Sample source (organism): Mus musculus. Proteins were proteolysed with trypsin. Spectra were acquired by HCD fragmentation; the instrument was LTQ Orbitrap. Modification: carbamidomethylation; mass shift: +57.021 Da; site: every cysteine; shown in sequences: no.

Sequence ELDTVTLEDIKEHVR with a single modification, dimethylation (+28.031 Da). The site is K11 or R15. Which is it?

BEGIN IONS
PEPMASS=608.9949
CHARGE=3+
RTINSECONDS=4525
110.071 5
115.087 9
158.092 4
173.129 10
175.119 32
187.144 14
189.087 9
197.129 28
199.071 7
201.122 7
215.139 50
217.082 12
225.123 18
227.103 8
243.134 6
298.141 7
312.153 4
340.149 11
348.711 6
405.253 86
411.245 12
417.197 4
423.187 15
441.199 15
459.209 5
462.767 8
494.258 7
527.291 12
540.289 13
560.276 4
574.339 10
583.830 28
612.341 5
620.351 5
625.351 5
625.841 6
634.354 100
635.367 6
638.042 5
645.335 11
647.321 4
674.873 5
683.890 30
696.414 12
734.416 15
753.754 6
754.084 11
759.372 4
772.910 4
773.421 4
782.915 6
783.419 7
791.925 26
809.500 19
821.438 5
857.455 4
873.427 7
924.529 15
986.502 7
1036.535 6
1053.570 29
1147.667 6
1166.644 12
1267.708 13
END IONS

Placement on K11 fits y1+ at 175.119, y3+ at 411.245 and y4+ at 540.289; placement on R15 does not. Modification site K11, peptide ELDTVTLEDIK[+28.0313]EHVR.

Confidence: 90%
Explained peaks: 175.119 is y1+; 411.245 is y3+; 540.289 is y4+; 696.414 is y5+; 348.711 is y5++; 809.500 is y6+; 405.253 is y6++; 924.529 is y7+; 462.767 is y7++; 1053.570 is y8+; 527.291 is y8++; 1166.644 is y9+; 583.830 is y9++; 1267.708 is y10+; 634.354 is y10++; 683.890 is y11++; 734.416 is y12++; 791.925 is y13++; 243.134 is b2+; 459.209 is b4+; 158.092 is y1-NH3+; 1036.535 is y8-NH3+; 625.351 is y10-H2O++; 625.841 is y10-NH3++; 782.915 is y13-H2O++; 783.419 is y13-NH3++; 225.123 is b2-H2O+; 340.149 is b3-H2O+; 441.199 is b4-H2O+; 215.139 is a2+; 173.129 is internal TV-CO; 189.087 is internal DT-CO; 199.071 is internal DT-H2O; 201.122 is internal TV; 217.082 is internal DT; 417.197 is internal DTVT; 110.071 is immonium H